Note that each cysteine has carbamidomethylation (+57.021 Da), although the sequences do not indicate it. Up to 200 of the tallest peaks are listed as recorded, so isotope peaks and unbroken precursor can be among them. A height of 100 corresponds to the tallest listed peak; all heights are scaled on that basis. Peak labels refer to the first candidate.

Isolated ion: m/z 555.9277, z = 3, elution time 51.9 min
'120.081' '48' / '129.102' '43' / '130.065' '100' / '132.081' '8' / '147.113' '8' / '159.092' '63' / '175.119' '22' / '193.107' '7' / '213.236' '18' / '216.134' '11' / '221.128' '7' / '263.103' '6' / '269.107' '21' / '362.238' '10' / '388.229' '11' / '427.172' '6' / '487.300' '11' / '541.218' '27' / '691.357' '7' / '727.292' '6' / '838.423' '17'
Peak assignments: y1 +K 147.11, y3 +SK 362.24, y6 +DVD 691.36, y7 +F 838.42, b2 +HM 269.11, b4 +GT 427.17, b5 +N 541.22, b6 +W 727.29, y1-18 129.10, int SK 216.13, int FD 263.10, immonium F 120.08, immonium W 159.09
Top hit: HMGTNWTFDVDSKK
Posterior probability: 0.99
PTMs: none; Precursor mass error: -0.3 ppm; Bond coverage: 8 of 13; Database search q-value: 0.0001

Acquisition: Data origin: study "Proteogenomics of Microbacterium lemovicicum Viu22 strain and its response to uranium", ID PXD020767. Source organism: Microbacterium sp. LEw-1055. Sample conditions: strain: Viu22. Peptides were produced with trypsin as the protease. What were the spectra measured on? Q Exactive HF.